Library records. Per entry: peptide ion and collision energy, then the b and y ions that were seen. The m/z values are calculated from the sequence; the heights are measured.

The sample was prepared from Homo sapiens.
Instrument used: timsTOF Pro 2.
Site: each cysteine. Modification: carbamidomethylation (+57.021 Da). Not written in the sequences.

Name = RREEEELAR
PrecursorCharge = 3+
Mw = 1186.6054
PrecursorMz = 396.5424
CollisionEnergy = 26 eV
# Ion m/z | norm. int. | annotation
246.1561 | 80 | y2
286.1510 | 60 | b4^2+
350.6723 | 59 | b5^2+
359.2401 | 71 | y3
415.1936 | 100 | b6^2+
442.2521 | 34 | b3
471.7356 | 76 | b7^2+
488.2827 | 84 | y4
507.2542 | 94 | b8^2+
516.2595 | 64 | y8^2+
617.3253 | 31 | y5
746.3679 | 15 | y6
829.3799 | 48 | b6
875.4105 | 25 | y7

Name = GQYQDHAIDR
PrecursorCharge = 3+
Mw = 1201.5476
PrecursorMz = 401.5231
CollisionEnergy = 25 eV
# Ion m/z | norm. int. | annotation
290.1459 | 15 | y2
306.1666 | 43 | y5^2+
363.6801 | 15 | y6^2+
403.2299 | 38 | y3
427.7094 | 18 | y7^2+
457.2118 | 4 | b8^2+
474.2671 | 100 | y4
477.2092 | 4 | b4
509.2411 | 31 | y8^2+
514.7252 | 22 | b9^2+
611.3260 | 27 | y5
726.3529 | 29 | y6
854.4115 | 17 | y7

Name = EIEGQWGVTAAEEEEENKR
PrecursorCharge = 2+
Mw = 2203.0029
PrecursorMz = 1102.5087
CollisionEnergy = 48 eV
# Ion m/z | norm. int. | annotation
243.1339 | 100 | b2
303.2139 | 78 | y2
546.2994 | 59 | y4
557.2566 | 100 | b5
675.3420 | 31 | y5
743.3359 | 41 | b6
800.3574 | 22 | b7
804.3846 | 78 | y6
899.4258 | 51 | b8
933.4272 | 61 | y7
1062.4698 | 45 | y8
1142.5476 | 49 | b11
1204.5441 | 41 | y10
1305.5917 | 20 | y11

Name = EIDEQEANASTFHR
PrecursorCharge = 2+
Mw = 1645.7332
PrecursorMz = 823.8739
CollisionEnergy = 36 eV
# Ion m/z | norm. int. | annotation
312.1779 | 55 | y2
358.1609 | 100 | b3
459.2463 | 17 | y3
487.2035 | 15 | b4
560.2939 | 80 | y4
615.2620 | 28 | b5
647.3260 | 63 | y5
718.3631 | 29 | y6
744.3046 | 32 | b6
815.3417 | 13 | b7
832.4060 | 13 | y7
903.4431 | 63 | y8
1000.4218 | 45 | b9
1032.4857 | 36 | y9
1160.5443 | 29 | y10
1188.5015 | 83 | b11
1289.5869 | 13 | y11

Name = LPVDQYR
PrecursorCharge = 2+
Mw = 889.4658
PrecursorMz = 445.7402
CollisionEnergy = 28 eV
# Ion m/z | norm. int. | annotation
338.1823 | 24 | y2
425.2395 | 3 | b4
466.2408 | 42 | y3
553.2980 | 7 | b5
581.2678 | 84 | y4
680.3362 | 100 | y5
777.3890 | 39 | y6

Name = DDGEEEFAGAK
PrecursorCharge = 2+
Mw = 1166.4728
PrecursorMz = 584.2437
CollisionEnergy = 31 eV
# Ion m/z | norm. int. | annotation
231.0612 | 20 | b2
275.1714 | 18 | y3
288.0826 | 74 | b3
346.2085 | 18 | y4
417.1252 | 34 | b4
493.2769 | 39 | y5
546.1678 | 8 | b5
622.3195 | 65 | y6
751.3621 | 100 | y7
880.4047 | 14 | y8
937.4261 | 36 | y9
950.3374 | 16 | b9

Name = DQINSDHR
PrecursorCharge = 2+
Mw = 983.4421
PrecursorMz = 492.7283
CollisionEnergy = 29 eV
# Ion m/z | norm. int. | annotation
312.1779 | 65 | y2
427.2048 | 100 | y3
471.2198 | 88 | b4
514.2368 | 97 | y4
628.2798 | 87 | y5
673.2787 | 17 | b6
741.3638 | 42 | y6

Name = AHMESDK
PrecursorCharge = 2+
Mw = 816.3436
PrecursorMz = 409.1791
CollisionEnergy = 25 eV
# Ion m/z | norm. int. | annotation
209.1033 | 100 | b2
262.1397 | 15 | y2
340.1438 | 68 | b3
349.1718 | 52 | y3
469.1864 | 12 | b4
478.2144 | 63 | y4
609.2549 | 31 | y5
671.2454 | 40 | b6

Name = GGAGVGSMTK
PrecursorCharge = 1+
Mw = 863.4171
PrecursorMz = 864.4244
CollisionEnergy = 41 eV
# Ion m/z | norm. int. | annotation
379.2010 | 100 | y3
523.2545 | 31 | y5
622.3229 | 77 | y6
679.3444 | 69 | y7
718.3188 | 31 | b9

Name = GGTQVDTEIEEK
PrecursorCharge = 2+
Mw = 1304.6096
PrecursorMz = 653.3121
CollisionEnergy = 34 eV
# Ion m/z | norm. int. | annotation
276.1554 | 32 | y2
344.1565 | 28 | b4
405.1980 | 34 | y3
443.2249 | 29 | b5
518.2820 | 14 | y4
558.2518 | 7 | b6
647.3246 | 38 | y5
748.3723 | 16 | y6
863.3993 | 100 | y7
901.4261 | 5 | b9
962.4677 | 63 | y8
1030.4688 | 12 | b10
1090.5262 | 11 | y9

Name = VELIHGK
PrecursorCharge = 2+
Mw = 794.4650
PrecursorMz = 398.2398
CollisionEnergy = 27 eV
# Ion m/z | norm. int. | annotation
229.1183 | 27 | b2
341.1932 | 76 | y3
342.2024 | 62 | b3
454.2773 | 100 | y4
455.2864 | 18 | b4
567.3613 | 65 | y5
696.4039 | 63 | y6

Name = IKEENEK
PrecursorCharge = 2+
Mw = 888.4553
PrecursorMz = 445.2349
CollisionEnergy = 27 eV
# Ion m/z | norm. int. | annotation
242.1863 | 59 | b2
276.1554 | 32 | y2
371.2289 | 37 | b3
390.1983 | 41 | y3
500.2715 | 22 | b4
519.2409 | 31 | y4
648.2835 | 100 | y5
743.3570 | 9 | b6
776.3785 | 51 | y6